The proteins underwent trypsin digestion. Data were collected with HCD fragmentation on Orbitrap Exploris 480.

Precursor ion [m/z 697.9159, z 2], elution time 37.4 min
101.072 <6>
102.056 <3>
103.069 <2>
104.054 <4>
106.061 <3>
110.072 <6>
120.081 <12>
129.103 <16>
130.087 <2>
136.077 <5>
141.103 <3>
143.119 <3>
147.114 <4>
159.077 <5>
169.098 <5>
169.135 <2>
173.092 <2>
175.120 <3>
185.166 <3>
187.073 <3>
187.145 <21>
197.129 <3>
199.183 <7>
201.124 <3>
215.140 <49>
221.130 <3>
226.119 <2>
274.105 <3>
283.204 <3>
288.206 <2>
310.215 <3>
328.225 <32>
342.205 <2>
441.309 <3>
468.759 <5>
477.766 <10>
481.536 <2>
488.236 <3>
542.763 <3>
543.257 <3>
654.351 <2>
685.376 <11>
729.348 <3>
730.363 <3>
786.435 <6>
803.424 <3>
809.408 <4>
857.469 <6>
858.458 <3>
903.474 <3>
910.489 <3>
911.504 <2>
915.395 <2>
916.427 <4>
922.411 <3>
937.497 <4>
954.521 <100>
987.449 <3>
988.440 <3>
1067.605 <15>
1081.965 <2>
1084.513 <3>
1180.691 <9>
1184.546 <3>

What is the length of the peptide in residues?
Length: 12 residues.

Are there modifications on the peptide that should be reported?
Nope.

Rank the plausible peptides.
- TIILPATPNIWR: very high

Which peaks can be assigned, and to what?
954.52 is y8; 215.14 is b2; 328.23 is b3; 187.15 is a2; 1067.61 is y9; 685.38 is y5; 477.77 is y8²⁺; 1180.69 is y10; 857.47 is y7; 786.44 is y6; 468.76 is y8-H2O²⁺; 169.10 is int(PA); 937.50 is y8-NH3; 141.10 is int(PA-CO); 175.12 is y1; 197.13 is b2-H2O; 441.31 is b4; 310.22 is b3-H2O; 173.09 is int(AT)

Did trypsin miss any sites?
None were missed.